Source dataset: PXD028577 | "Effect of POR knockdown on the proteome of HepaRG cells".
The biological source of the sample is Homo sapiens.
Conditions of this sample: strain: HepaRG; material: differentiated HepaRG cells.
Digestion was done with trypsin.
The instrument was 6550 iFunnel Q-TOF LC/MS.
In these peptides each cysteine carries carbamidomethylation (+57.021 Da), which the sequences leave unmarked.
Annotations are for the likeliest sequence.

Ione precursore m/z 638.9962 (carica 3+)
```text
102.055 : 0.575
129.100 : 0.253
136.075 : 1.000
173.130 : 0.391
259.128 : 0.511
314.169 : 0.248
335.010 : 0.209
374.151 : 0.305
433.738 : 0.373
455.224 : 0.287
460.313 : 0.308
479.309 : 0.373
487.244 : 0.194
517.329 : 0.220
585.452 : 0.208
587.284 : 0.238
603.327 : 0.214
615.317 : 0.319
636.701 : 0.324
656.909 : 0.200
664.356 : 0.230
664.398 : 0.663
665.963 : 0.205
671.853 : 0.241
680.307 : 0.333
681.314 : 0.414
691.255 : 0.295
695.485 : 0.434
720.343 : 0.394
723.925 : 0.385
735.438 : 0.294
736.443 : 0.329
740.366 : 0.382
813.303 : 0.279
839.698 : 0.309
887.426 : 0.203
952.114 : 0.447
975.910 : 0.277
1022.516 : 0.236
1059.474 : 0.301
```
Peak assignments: y_4 460.313; y_5 +G 517.329; y_6 +F 664.398; y_7 +A 735.438; y_8²⁺ +M 433.738; y_11²⁺ +AEY 615.317; y_12²⁺ +L 671.853; y_1-H2O 129.100; a_2 173.130; LAE internal 314.169; imm. E 102.055; imm. Y 136.075
Possible peptides:
#1 TVDWALAEYMAFGSLLK - 90%
Formula: C90H135N19O25S | Precursor mass error: +3.7 ppm | Explained intensity: 36% | Backbone bonds with an ion: 7 of 16 | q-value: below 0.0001 | Precursor neutral mass: 1913.967 Da | Residues whose order the peaks leave open: T1-A5, A7-Y9, S14-K17